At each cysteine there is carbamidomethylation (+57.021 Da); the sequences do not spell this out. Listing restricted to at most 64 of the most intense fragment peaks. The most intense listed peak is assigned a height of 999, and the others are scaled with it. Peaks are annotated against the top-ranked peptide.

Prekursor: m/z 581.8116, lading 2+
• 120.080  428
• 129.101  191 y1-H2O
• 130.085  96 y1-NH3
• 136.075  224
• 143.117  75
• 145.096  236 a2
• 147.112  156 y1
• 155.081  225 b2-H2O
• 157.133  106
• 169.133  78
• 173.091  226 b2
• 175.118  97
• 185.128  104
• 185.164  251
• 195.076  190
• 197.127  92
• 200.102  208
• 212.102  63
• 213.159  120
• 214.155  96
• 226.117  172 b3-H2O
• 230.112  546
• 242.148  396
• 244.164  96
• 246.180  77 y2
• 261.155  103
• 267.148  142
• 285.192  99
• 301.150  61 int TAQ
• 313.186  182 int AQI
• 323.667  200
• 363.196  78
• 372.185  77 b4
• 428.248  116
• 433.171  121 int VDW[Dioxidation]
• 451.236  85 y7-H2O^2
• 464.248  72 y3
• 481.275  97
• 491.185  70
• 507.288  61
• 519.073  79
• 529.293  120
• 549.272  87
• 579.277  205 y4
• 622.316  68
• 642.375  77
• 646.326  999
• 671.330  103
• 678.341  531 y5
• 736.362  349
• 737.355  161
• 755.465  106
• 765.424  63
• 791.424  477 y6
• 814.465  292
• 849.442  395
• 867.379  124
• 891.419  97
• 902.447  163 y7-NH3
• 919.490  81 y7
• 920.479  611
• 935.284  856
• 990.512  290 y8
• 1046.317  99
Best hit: ATAQIVDW[Dioxidation]VK, probability 90%
Theoretical neutral mass: 1161.6030 Da; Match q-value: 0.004; Taxon: Caenorhabditis elegans; Observed mass: 1161.609 Da

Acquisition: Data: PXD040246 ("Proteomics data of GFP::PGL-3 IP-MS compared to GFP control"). The sample originates from Caenorhabditis elegans. Cleaved with trypsin. Which instrument and fragmentation? Orbitrap Exploris 480 and HCD.